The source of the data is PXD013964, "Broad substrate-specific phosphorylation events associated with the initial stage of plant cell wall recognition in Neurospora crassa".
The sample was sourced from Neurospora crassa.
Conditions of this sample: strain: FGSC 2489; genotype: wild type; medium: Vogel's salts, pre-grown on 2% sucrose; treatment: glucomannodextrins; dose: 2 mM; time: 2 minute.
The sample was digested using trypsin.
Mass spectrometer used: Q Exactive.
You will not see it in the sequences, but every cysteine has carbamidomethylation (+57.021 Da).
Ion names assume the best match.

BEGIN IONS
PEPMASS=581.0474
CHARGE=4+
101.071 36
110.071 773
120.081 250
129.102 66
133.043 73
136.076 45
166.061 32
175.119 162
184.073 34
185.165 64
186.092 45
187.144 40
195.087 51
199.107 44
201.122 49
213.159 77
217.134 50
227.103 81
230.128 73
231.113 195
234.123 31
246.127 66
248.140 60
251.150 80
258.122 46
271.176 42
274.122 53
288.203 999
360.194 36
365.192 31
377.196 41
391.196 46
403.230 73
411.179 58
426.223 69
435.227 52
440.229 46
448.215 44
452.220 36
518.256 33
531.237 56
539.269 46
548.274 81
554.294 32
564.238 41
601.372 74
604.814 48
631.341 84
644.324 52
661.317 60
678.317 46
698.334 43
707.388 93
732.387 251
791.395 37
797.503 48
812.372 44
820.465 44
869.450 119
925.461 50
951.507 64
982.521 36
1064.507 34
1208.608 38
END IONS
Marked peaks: y1+ +R (175.12), y2+ +I (288.20), y3+ +D (403.23), y4+ +D (518.26), y5+ +L (631.34), y6+ +T (732.39), y7+ +H (869.45), y7++ (435.23), y10++ +PEL (604.81), y2-NH3+ (271.18), y7-H2O++ (426.22), b2-H2O+ (258.12), b4-H2O+ (531.24), b5-H2O+ (644.32), b6-H2O++ (391.20), b8-H2O++ (448.22), b10-H2O++ (548.27), b12-H2O++ (661.32), a1+ (101.07), a2+ (248.14), internal-HG (195.09), internal-PE-CO (199.11), internal-LS (201.12), internal-PE (227.10), internal-LC-CO (246.13), internal-IH (251.15), internal-LC (274.12), internal-IHGG (365.19), internal-CIH (411.18), immonium H (110.07), immonium F (120.08), immonium C(cam) (133.04)
ID: QFLCIHGGLSPELHTLDDIR [90%]
Chemical formula: C102H161N29O31S; Calculated mass: 2320.1634 Da; Mass error: -1.3 ppm; Bonds covered: 8 of 19; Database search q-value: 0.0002; Neutral mass: 2320.160 Da; Residues whose order the peaks leave open: Q1-S10, P11-L13